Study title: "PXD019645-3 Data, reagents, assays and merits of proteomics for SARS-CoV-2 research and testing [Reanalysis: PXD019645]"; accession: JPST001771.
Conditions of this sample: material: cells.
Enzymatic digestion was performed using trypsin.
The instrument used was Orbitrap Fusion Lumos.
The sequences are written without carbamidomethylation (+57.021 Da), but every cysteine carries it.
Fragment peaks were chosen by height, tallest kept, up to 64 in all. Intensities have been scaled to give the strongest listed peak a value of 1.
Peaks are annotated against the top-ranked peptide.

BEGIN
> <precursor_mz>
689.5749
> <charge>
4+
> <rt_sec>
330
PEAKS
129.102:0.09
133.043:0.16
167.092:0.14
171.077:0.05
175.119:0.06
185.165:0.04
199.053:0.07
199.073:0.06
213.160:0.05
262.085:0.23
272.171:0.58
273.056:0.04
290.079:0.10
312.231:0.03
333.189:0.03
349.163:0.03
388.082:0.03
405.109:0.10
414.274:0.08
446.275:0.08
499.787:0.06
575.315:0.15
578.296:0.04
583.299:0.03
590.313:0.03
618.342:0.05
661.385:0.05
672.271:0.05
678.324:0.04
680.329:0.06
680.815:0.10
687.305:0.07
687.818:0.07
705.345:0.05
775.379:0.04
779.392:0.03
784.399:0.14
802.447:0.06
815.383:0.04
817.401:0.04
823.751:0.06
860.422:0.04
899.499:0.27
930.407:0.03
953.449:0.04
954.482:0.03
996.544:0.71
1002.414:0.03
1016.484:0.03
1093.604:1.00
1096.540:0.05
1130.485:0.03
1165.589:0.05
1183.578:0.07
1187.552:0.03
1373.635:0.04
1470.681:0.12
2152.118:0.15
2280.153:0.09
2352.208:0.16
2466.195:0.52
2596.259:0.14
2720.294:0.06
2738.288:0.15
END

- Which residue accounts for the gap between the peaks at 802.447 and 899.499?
  The gap equals 97.052 and corresponds to proline (P), which has a residue mass of 97.053.

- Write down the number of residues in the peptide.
  Residues: 24.

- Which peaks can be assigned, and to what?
  175.119,y1
333.189,y3
446.275,y4
575.315,y5
802.447,y7
899.499,y8
996.544,y9
1093.604,y10
954.482,y17++
2280.153,y20
784.399,y21+++
2466.195,y22
290.079,b2
405.109,b3
133.043,a1
262.085,a2

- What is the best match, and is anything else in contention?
  1. CEDAESRPACDKDKPPPNIELTGR (99%)

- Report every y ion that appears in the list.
  y1, y3, y4, y5, y7, y8, y9, y10, y17, y20, y21 and y22.